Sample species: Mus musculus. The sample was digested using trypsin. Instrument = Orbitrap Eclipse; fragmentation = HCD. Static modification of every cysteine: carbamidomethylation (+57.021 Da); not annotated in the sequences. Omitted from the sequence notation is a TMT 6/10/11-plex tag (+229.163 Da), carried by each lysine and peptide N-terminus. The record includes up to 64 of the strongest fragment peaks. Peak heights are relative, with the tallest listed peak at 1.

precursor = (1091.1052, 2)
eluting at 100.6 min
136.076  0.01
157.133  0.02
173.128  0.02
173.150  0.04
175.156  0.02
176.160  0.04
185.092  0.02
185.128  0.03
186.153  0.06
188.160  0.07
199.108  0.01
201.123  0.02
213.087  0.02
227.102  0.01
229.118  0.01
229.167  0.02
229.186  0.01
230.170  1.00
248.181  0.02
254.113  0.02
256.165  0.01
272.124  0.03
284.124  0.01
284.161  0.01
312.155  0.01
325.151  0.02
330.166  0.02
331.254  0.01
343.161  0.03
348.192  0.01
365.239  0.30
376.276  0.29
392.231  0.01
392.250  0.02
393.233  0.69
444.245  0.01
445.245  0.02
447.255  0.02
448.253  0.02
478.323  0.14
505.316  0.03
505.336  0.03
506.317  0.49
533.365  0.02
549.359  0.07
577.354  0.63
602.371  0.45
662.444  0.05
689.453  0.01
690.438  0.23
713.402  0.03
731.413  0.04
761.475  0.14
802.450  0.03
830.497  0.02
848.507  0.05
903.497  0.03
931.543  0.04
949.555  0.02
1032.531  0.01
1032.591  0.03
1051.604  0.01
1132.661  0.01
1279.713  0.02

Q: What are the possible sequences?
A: YIAIASTTVETAEPEK
Reliability: very strong

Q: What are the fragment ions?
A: 376.28 y1; 505.32 y2; 602.37 y3; 731.41 y4; 802.45 y5; 903.50 y6; 1032.53 y7; 393.23 b1; 506.32 b2; 577.35 b3; 690.44 b4; 761.48 b5; 848.51 b6; 949.56 b7; 713.40 y4-18; 830.50 b6-18; 931.54 b7-18; 1032.59 b8-18; 365.24 a1; 478.32 a2; 549.36 a3; 662.44 a4; 157.13 IA-28 internal; 173.13 TV-28 internal; 185.13 IA internal; 199.11 EP-28 internal; 201.12 TV internal; 227.10 EP internal; 229.12 VE internal; 256.17 AIA internal; 312.16 TVE-18 internal; 330.17 TVE internal; 136.08 imm(Y); 230.17 cleaved tag

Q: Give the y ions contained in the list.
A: y1, y2, y3, y4, y5, y6 and y7.

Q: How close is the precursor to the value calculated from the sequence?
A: By calculation the m/z is 1091.1064, which means an error of -1.1 ppm.

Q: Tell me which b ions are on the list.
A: b1, b2, b3, b4, b5, b6 and b7.